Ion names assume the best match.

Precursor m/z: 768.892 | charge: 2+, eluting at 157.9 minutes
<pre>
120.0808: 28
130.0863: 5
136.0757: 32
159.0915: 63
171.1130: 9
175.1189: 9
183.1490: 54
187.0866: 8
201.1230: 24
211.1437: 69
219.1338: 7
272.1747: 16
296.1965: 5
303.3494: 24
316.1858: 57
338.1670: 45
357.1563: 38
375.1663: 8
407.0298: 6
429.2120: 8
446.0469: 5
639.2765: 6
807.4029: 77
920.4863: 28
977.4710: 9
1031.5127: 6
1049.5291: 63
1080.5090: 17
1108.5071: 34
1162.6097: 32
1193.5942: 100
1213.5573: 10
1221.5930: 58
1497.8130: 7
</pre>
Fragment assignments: 219.13 y_2 | 316.19 y_3 | 1049.53 y_9 | 1162.61 y_10 | 375.17 b_3 | 639.28 b_5 | 977.47 b_8 | 1108.51 b_9 | 1221.59 b_10 | 201.12 y_2-H2O | 1031.51 y_9-H2O | 357.16 b_3-H2O | 1080.51 a_9 | 1193.59 a_10 | 183.15 internal IP-CO | 211.14 internal IP | 159.09 imm. W
Assignment: STWLEIPQMIPLS, carrying a sodium ion in place of a proton (+21.982 Da) at an undetermined site (prob. 0.90)
Measured neutral mass: 1535.769 Da

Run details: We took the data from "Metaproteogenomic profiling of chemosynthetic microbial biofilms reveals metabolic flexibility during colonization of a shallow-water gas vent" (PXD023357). Recorded for this sample: organism: microbial mat metagenome (Epsilon- and Gammaproteobacteria); material: filamentous microbial biofilm; setting: shallow-water marine gas vent, about 3 m depth; extract: total protein, Laemmli buffer and urea, in-gel trypsin digest; method: label-free nanoLC-MS/MS, C18, Q Exactive HF, data-dependent acquisition. The digest was prepared with trypsin.